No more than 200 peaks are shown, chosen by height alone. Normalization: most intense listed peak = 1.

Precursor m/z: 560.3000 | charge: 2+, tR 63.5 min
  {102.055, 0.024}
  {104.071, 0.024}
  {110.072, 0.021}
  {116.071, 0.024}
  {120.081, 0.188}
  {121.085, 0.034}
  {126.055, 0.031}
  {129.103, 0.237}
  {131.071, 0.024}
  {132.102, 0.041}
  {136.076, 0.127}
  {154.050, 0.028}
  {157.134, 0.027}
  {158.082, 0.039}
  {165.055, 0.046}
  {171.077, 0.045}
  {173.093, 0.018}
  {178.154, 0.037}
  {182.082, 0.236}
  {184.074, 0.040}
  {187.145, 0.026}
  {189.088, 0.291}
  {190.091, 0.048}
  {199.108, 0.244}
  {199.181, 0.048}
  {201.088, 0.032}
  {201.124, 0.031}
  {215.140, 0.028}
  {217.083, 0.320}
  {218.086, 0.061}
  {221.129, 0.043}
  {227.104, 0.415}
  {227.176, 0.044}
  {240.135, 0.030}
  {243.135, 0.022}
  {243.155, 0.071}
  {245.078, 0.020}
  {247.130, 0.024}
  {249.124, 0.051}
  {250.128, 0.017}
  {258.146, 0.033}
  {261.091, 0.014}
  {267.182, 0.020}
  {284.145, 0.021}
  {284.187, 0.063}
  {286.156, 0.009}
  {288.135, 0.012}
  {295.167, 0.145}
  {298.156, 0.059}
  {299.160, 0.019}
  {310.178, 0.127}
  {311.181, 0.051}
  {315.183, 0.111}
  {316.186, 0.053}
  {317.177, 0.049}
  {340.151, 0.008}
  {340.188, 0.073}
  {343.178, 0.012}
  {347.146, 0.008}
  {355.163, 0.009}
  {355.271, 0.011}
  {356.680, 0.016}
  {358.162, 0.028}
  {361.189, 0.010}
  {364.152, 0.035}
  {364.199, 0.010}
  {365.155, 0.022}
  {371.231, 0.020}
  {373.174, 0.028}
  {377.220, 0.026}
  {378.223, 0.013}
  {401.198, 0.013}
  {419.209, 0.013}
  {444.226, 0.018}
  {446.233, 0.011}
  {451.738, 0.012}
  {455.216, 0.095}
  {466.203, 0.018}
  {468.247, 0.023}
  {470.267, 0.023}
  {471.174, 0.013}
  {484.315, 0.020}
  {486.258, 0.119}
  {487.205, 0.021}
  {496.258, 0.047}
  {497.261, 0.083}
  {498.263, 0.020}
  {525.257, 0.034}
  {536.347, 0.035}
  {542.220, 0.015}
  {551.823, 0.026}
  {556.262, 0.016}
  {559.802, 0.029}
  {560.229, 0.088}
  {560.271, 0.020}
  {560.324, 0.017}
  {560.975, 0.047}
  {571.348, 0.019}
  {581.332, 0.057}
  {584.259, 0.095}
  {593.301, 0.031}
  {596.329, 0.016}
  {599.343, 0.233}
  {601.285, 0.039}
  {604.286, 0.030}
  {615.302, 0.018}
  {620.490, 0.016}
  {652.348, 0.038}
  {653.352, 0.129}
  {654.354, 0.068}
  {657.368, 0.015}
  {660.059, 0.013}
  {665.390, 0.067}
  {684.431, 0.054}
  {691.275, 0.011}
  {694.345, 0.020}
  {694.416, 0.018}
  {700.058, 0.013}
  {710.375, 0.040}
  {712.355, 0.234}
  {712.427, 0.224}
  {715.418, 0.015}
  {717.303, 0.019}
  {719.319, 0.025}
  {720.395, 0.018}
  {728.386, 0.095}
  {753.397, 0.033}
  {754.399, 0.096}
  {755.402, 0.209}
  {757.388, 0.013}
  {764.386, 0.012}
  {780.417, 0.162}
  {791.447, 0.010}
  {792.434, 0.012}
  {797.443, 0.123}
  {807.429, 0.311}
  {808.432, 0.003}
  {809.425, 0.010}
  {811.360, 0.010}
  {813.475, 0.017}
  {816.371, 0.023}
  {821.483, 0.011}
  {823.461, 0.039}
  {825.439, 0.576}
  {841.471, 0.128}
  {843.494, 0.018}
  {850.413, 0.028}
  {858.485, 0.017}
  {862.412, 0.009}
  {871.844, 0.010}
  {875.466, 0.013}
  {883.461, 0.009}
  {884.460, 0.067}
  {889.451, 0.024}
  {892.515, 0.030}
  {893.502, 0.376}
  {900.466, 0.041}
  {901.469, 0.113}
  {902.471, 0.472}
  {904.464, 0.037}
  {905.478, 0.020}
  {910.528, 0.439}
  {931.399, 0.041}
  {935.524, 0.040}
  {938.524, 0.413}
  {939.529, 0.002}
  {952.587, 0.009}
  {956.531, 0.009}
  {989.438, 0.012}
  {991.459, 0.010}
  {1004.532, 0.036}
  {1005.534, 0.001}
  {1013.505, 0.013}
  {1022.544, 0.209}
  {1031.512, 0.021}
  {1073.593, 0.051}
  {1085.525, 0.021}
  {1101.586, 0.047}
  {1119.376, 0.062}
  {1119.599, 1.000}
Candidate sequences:
#1 PEIDEKLLY - firm, 99%
Mods: none; Formula: C52H82N10O17; Theoretical neutral mass: 1118.5859 Da; Precursor error: -0.4 ppm; Backbone bonds with an ion: 8 of 8; From protein: Splicing factor 3B subunit 4 (SF3B4, Q15427); Location: 109-117; Species: Homo sapiens; Precursor neutral mass: 1118.585 Da
Fragment assignments:
102.055 → imm(E)
136.076 → imm(Y)
182.082 → y1
199.108 → a2
227.104 → b2
295.167 → y2
340.151 → int(EID-H2O)
340.188 → b3
355.163 → int(DEK-H2O)
355.271 → int(KLL)
356.680 → b6 2+
358.162 → int(EID)
371.231 → int(EKL)
373.174 → int(DEK)
455.216 → b4
484.315 → int(EKLL)
486.258 → int(IDEK)
487.205 → int(EIDE)
536.347 → y4
556.262 → a5
584.259 → b5
665.390 → y5
694.345 → b6-H2O
712.355 → b6
780.417 → y6
797.443 → a7
807.429 → b7-H2O
808.432 → b7-H2O isotope
825.439 → b7
893.502 → y7
910.528 → a8
938.524 → b8
939.529 → b8 isotope
1004.532 → y8-H2O
1005.534 → y8-H2O isotope
1022.544 → y8
1119.599 → precursor
Probably co-isolated: SEFTGVWKY, 2+, precursor 558.77. Ions: b2 217.083, y2 310.178, b3 364.152, y3 496.258, y5 652.348, y6 753.397, y7 900.466

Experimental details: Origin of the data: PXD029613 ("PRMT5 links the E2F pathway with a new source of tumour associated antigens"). In terms of species, the sample is from Homo sapiens. The sample: strain: HCT116; material: colon cancer cells. No protease digestion was performed before the peptides were measured. Mass spectrometer used: Orbitrap Fusion Lumos.